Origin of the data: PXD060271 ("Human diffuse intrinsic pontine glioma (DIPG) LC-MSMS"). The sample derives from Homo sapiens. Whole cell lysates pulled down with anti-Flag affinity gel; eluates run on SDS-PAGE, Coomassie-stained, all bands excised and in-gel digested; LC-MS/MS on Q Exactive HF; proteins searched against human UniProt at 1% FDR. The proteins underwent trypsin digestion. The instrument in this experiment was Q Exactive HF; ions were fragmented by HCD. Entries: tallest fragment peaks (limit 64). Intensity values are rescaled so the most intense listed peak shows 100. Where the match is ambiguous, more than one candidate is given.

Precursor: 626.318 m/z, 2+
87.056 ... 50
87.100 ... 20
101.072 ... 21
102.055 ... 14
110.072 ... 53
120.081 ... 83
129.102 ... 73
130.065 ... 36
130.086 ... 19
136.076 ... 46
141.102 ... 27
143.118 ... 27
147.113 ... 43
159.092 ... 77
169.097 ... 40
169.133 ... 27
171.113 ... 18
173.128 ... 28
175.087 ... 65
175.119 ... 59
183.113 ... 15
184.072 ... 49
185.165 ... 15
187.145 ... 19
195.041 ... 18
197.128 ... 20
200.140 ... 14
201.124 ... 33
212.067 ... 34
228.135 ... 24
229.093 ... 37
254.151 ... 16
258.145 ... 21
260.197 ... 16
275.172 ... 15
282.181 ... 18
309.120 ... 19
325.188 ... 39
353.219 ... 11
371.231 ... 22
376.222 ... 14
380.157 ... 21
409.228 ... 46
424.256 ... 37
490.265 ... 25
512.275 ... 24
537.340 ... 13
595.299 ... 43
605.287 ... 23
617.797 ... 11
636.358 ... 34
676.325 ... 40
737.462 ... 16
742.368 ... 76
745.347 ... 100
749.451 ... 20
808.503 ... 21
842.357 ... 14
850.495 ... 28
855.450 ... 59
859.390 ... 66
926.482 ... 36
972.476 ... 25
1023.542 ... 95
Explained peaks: y1 at 175.119; y4 at 595.299; y5 at 742.368; y6 at 855.450; y7 at 926.482; y8 at 1023.542; y8^2 at 512.275; b2 at 229.093; b2-NH3 at 212.067; b3-NH3 at 309.120; b4-NH3 at 380.157; b8-H2O at 972.476; a1 at 87.056; internal-PAL at 282.181; immonium F at 120.081; immonium W at 159.092
Peptide candidates:
#1 NNPALFWFSR	almost certain, 99%
Formula: C60H82N16O14; Matched intensity: 35%; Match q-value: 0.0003; Measured neutral mass: 1250.621 Da; Order taken from the database: W7-S9